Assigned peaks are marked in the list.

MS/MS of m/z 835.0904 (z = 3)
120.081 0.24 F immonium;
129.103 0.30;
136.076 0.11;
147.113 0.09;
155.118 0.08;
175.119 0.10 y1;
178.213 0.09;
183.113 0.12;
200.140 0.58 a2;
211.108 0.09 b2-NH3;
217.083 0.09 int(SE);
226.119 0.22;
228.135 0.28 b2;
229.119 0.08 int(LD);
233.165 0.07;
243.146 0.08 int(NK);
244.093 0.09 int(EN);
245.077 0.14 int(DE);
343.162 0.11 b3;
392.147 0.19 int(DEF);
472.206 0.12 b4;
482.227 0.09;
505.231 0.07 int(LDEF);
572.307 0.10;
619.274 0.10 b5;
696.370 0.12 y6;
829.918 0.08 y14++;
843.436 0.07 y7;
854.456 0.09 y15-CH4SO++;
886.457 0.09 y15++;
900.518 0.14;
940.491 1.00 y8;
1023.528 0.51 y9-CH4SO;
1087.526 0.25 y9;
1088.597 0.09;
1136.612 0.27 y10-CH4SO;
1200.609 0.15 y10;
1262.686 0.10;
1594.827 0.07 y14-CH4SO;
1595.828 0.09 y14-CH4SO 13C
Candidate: NLDEFILSENKIM(ox)PFTSFSVR
Probability correct: 99%
Elemental formula: C113H175N27O35S; Bonds covered: 12 of 20; Residues whose order the peaks leave open: N1-L2, S8-K11, T16-V20

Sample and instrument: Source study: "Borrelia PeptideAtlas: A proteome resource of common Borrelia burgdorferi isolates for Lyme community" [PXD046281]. Material from Borreliella burgdorferi was analysed. The sample: run type: fraction series; strain: B31-5A4; extract: total proteome, high pH reversed-phase fractionation; fraction: fraction 9.